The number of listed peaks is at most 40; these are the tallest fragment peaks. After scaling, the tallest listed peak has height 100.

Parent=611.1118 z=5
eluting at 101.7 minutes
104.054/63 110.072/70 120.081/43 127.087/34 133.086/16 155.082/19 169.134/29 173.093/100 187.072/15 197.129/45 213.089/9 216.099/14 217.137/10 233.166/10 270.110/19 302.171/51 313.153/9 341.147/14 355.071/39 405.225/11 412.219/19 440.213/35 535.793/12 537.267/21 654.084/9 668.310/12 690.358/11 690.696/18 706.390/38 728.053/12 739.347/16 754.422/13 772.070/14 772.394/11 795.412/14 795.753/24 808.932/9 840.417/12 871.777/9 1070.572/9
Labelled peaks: 302.171: y3 +PVS, 706.390: y7, 1070.572: y10 +HQV, 535.793: y10++, 754.422: y14++, 690.358: y19+++, 728.053: y20+++ +L, 795.412: y22+++ +AM, 155.082: b2 +GP, 270.110: b3 +D, 341.147: b4 +A, 440.213: b5 +V, 537.267: b6 +P, 668.310: b7 +M, 739.347: b8 +A, 871.777: b25+++, 127.087: a2, 313.153: a4, 412.219: a5, 169.134: internal-VP-CO, 173.093: internal-AT, 187.072: internal-DA, 197.129: internal-VP, 213.089: internal-PD, 405.225: internal-PVAH, 104.054: immonium M, 110.072: immonium H, 690.696: y19+++ iso1, 795.753: y22+++ iso1
Putative peptide: GPDAVPMAMLATHHDPNLIHQVPVAHPVS
Match probability: 0.99
Theoretical neutral mass: 3050.5219 Da; Precursor error: +0.2 ppm; Matched intensity: 80%; Bond coverage: 14 of 28; Source protein: RAF-like serine/threonine-protein kinase PRAF (PRAF, A0A2R6XIK6); Residues: 333-361; Measured neutral mass: 3050.523 Da; Specificity: one end was not made by the enzyme

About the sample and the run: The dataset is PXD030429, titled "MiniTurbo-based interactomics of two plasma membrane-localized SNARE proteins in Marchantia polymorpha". Species of origin: Marchantia polymorpha. Peptides were generated by digestion with trypsin. Fragmentation: HCD; instrument: Q Exactive.